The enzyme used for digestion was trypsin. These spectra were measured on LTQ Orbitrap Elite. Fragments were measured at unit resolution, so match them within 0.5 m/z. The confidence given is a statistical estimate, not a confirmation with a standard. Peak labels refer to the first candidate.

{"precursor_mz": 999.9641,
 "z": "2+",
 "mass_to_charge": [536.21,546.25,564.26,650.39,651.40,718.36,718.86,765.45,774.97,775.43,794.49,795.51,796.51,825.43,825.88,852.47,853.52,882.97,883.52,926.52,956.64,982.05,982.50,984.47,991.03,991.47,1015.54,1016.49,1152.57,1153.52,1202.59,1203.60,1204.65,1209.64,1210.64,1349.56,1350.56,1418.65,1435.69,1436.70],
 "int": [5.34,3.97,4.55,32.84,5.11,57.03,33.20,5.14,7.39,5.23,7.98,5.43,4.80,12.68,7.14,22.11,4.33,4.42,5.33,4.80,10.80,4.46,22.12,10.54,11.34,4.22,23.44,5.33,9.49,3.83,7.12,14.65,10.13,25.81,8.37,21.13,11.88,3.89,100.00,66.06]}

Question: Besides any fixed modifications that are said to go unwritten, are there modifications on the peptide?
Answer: No, there is none to report.

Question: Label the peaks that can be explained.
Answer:
mz,ion
650.39,y5
765.45,y6 +D
852.47,y7 +S
1015.54,y8 +Y
1152.57,y9 +H
1209.64,y10 +G
1435.69,y12 +PE
718.36,y12²⁺
774.97,y13²⁺ +L
825.43,y14²⁺ +T
882.97,y15²⁺ +D
926.52,y16²⁺ +S
564.26,b5
984.47,b9
1349.56,b12 +YSD
1418.65,y12-NH3
546.25,b5-H2O
536.21,a5
991.03,p-H2O²⁺
651.40,y5 13C
853.52,y7 13C
1016.49,y8 13C
1153.52,y9 13C
1210.64,y10 13C
1350.56,b12 13C
1436.70,y12 13C

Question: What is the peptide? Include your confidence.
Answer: FSDTLPEGHYSDFLNTR
Assignment confidence: 99%

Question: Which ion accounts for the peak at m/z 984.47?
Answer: Peak at m/z 984.47, assigned b9: the first 9 residues (FSDTLPEGH), charge 1+.

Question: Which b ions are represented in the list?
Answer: b5, b9 and b12.

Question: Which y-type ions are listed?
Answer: y5, y6, y7, y8, y9, y10, y12, y13, y14, y15 and y16.